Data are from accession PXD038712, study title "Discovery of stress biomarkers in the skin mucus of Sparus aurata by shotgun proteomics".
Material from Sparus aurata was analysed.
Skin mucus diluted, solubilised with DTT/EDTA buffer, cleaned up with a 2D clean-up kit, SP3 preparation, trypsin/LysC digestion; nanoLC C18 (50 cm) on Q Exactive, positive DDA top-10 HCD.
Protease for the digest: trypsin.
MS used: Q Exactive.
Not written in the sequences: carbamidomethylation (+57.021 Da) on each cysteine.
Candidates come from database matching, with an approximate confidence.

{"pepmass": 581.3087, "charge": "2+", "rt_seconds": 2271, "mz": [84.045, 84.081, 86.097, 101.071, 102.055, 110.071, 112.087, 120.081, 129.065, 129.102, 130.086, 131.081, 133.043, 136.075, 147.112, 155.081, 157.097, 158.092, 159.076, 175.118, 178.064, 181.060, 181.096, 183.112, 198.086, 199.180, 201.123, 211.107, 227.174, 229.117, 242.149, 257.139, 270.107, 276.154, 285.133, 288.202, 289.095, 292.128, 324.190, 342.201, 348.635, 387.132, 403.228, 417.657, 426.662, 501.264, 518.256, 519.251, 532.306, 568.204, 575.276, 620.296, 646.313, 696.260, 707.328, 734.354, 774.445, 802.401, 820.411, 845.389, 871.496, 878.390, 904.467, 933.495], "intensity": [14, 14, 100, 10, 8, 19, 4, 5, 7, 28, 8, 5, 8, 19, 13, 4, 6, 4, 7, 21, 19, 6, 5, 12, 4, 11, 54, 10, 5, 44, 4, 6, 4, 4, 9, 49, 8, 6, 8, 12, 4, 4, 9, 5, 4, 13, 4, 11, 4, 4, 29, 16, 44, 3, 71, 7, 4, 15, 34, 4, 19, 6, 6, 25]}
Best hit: EVLLSTSQER
Posterior probability: 99%
PTMs: none | Bonds covered: 6 of 9 | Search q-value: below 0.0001 | Stretches of unproven order: E1-V2, S7-E9
Matched peaks: 86.097 immonium L/I, 707.328 y6, 201.123 a2, 229.117 b2, 820.411 y7, 933.495 y8, 175.118 y1, 620.296 y5, 802.401 y7-H2O, 84.045 immonium E-H2O, 342.201 b3, 199.180 int LL-CO, 519.251 y4, 211.107 b2-H2O, 101.071 immonium Q, 324.190 b3-H2O, 102.055 a1, 227.174 int LL, 158.092 y1-NH3, 112.087 immonium R-NH3